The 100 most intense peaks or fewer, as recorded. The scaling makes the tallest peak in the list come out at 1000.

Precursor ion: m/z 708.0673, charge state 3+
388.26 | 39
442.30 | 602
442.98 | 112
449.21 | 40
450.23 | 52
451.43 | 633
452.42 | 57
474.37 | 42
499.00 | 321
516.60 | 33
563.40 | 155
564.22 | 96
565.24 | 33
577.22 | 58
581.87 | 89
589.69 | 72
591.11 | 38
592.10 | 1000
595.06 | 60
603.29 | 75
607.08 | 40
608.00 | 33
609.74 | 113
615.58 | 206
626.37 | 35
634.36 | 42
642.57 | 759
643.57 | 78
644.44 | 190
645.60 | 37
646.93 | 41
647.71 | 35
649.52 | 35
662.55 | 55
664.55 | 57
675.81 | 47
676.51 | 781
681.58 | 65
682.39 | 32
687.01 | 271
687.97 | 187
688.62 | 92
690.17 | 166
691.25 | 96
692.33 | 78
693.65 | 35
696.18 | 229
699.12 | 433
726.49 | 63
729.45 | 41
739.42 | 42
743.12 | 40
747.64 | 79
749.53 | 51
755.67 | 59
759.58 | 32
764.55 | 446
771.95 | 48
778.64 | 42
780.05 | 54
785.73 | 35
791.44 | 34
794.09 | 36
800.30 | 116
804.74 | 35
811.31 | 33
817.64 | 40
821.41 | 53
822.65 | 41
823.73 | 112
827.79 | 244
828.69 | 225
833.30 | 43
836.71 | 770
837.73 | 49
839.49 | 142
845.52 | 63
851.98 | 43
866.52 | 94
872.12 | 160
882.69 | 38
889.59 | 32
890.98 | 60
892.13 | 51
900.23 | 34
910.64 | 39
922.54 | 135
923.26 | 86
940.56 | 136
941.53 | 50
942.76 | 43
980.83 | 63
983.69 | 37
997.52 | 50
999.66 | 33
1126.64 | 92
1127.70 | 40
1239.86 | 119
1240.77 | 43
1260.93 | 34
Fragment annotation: y1 +K[TMTpro] 451.43, y2^2 +K[TMTpro] 442.30, y5^2 +GEL 592.10, y6^2 +T 642.57, y7^2 +L 699.12, y8^2 +M 764.55, y9^2 +A 800.30, y11^2 +SG 872.12, y11^3 581.87, y12^3 +T 615.58, b7 726.49, b8 +L 839.49, b9 +T 940.56, b10 +G 997.52, b11 +E 1126.64, b12 +L 1239.86, b13^2 +K[TMTpro] 836.71, y7-H2O^2 690.17, b13-H2O^2 827.79, y3^2 or b10^2 499.00, y12^2 or b9-H2O 922.54, y1 13C 452.42, b9 13C 941.53, b11 13C 1127.70, b12 13C 1240.77
Hits: {"DYTSGAMLTGELK[TMTpro]K[TMTpro]": "very high"}
PTMs: a TMTpro tag on K13 and a TMTpro tag on K14 | Elemental formula: C81[13C]14H158N18[15N]4O29S | Calculated monoisotopic mass: 2121.1637 Da | Error: +7.7 ppm | Matched intensity: 55% | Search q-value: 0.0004 | Source protein: Tryptophan--tRNA ligase, cytoplasmic (WARS1, P23381) | Location: 419-432 | Protein's organism: Homo sapiens | Observed mass: 2121.180 Da

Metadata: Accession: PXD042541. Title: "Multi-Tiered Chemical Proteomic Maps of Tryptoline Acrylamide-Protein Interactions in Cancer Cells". Source species: Homo sapiens. Conditions of this sample: strain: Ramos; material: cells. Proteolysis was carried out with trypsin. Which fragmentation method? CID. The fragment scans are low resolution (about ±0.5 m/z).